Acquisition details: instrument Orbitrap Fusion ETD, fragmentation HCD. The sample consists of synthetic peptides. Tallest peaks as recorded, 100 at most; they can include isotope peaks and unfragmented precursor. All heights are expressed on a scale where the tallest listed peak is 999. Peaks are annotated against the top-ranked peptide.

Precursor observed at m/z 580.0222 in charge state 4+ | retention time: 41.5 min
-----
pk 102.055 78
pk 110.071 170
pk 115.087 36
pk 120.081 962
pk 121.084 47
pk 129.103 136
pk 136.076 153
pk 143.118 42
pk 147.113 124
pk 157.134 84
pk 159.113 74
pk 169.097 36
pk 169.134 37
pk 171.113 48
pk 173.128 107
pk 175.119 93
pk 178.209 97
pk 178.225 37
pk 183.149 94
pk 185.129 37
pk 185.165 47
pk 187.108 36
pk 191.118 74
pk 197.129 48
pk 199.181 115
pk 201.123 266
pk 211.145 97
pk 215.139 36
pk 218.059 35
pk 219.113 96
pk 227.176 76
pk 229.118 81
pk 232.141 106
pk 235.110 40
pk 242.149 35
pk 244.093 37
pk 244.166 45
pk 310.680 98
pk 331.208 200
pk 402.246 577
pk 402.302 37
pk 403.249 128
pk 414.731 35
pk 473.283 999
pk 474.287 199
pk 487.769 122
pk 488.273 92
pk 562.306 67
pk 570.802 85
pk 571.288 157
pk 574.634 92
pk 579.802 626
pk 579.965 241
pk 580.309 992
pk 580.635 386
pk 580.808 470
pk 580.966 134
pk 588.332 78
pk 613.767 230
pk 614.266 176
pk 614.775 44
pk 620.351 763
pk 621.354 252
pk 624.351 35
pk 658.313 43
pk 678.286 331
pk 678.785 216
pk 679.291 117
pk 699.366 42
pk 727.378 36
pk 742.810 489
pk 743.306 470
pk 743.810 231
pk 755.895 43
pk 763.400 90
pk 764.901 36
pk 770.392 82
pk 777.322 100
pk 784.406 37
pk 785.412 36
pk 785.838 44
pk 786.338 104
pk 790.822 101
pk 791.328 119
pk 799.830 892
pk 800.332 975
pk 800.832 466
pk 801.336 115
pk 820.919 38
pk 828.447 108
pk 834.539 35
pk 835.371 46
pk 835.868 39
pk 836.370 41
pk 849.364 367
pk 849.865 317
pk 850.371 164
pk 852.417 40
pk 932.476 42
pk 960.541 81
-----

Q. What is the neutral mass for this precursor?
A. 2316.060 Da, from (m/z − 1.00728) × 4.

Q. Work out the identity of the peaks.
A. y5 = 473.283; b13^2 M+1 = 800.332; imm F = 120.081; b13^2 = 799.830; y6 = 620.351; y4 = 402.246; b12^2 = 742.810; b12^2 M+1 = 743.306; b13^2 M+2 = 800.832; b14^2 = 849.364; b11^2 = 678.286; b14^2 M+1 = 849.865; a2 = 201.123; y6 M+1 = 621.354; b12^2 M+2 = 743.810; b10^2 = 613.767; b11^2 M+1 = 678.785; y3 = 331.208; y5 M+1 = 474.287; b10^2 M+1 = 614.266; imm H = 110.071; b14^2 M+2 = 850.371; y4 M+1 = 403.249; b13-18^2 M+1 = 791.328; b11^2 M+2 = 679.291; b13^2 M+3 = 801.336; y2 = 232.141; b13-18^2 = 790.822; y6^2 = 310.680; int(FA) = 219.113; y1 = 175.119; b2 = 229.118; imm E = 102.055; int(FA-28) = 191.118; int(AV) = 171.113; imm F M+1 = 121.084; b10^2 M+2 = 614.775; int(AV-28) = 143.118; int(EN) = 244.093; int(AAV) = 242.149

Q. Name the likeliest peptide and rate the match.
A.
1) DISIHHFTC[+57.0215]DEENVFAAVGR	99%

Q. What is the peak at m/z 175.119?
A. The peak at m/z 175.119 belongs to y1, i.e. the last residue (R), charge 1+.

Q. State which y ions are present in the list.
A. y1, y2, y3, y4, y5 and y6.